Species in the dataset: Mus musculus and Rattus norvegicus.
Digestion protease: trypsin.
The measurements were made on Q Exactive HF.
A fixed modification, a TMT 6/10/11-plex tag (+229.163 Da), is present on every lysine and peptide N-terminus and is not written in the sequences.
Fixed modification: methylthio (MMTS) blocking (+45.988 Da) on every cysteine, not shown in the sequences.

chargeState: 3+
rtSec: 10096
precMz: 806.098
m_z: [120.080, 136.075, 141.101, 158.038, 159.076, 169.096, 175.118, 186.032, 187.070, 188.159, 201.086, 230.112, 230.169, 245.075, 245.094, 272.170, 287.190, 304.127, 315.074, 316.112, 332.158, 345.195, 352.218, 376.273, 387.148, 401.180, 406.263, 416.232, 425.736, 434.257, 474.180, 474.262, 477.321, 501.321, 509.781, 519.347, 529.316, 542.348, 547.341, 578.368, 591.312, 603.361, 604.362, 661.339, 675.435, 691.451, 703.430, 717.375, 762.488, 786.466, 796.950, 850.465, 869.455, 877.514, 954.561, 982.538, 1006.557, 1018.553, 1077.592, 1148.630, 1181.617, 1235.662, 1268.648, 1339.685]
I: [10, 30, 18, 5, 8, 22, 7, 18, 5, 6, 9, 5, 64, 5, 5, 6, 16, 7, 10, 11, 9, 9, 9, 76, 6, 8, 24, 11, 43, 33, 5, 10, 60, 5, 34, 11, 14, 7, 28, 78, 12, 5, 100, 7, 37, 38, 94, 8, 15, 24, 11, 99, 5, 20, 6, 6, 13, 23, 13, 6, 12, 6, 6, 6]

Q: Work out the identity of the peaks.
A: y1 +K 376.273; y2 +T 477.321; y3 +T 578.368; y4 +L 691.451; y5 +A 762.488; y6 +D 877.514; y7 +E 1006.557; y8 +A 1077.592; y9 +A 1148.630; y10 +S 1235.662; b1 +G 287.190; b2 +F 434.257; b3 +L 547.341; b4 +G 604.362; b5 +V 703.430; b6 +M[Oxidation] 850.465; b8 +PA 1018.553; b9 +Y 1181.617; b10 +S 1268.648; b11 +A 1339.685; b6-CH4SO 786.466; b8-CH4SO 954.561; a2 406.263; a3 519.347; a5 675.435; internal-PA-CO 141.101; internal-SA 159.076; internal-PA 169.096; internal-DA 187.070; internal-AE 201.086; internal-SAA 230.112; internal-ED 245.075; internal-M[Oxidation]P 245.094; internal-AED 316.112; internal-PAY 332.158; internal-AAED 387.148; internal-GVM[Oxidation]P 401.180; Imm-F 120.080; Imm-Y 136.075; cleaved tag 230.169

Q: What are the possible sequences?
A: GFLGVM[Oxidation]PAYSAAEDALTTK (0.99)

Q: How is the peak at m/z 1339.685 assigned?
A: That's b11 at m/z 1339.685, in other words the first 11 residues (GFLGVMPAYSA), charge 1+.

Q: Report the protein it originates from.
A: Ketimine reductase mu-crystallin (Crym, O54983, Mus musculus), residues 57 to 75 (other genes whose proteins hold it: 1).

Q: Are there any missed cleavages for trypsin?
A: No site was missed.